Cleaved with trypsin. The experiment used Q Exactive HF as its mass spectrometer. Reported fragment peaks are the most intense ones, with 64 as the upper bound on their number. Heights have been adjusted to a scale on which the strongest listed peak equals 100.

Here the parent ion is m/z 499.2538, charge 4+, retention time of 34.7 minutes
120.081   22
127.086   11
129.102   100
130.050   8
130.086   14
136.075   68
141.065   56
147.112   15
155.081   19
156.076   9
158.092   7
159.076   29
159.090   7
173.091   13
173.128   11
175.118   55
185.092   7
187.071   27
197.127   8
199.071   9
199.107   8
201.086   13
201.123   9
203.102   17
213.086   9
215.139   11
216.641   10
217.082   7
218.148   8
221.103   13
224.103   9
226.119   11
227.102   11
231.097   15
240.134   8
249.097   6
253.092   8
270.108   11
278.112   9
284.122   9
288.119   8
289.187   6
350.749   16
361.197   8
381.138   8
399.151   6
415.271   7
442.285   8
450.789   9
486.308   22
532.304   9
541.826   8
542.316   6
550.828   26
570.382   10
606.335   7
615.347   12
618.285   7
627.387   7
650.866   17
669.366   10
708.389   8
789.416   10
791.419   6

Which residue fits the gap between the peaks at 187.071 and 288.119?
Gap of 101.048 observed, consistent with residue mass 101.048 for threonine (T).

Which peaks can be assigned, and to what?
175.118 y1 +R | 350.749 y5(2+) | 415.271 y6(2+) +E | 450.789 y7(2+) +A | 486.308 y8(2+) +A | 550.828 y9(2+) +E | 615.347 y10(2+) +E | 650.866 y11(2+) +A | 789.416 y13(2+) +YN | 187.071 b2 +AD | 288.119 b3 +T | 158.092 y1-NH3 | 442.285 y3-NH3 | 570.382 y4-NH3 | 541.826 y9-H2O(2+) | 542.316 y9-NH3(2+) | 270.108 b3-H2O | 399.151 b4-H2O | 159.076 a2 | 136.075 imm(Y)

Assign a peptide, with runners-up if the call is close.
#1 ADTEYNAEEAAEIKKRR (very high)

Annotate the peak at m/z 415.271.
The ion observed at m/z 415.271 is y6(2+). It represents the last 6 residues (EIKKRR), charge 2+.

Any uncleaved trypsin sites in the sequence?
3 skipped, after K14, K15 and R16.

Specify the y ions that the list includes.
y1, y5, y6, y7, y8, y9, y10, y11 and y13.

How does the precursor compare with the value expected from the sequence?
m/z (calc) = 499.2539; error = -0.2 ppm.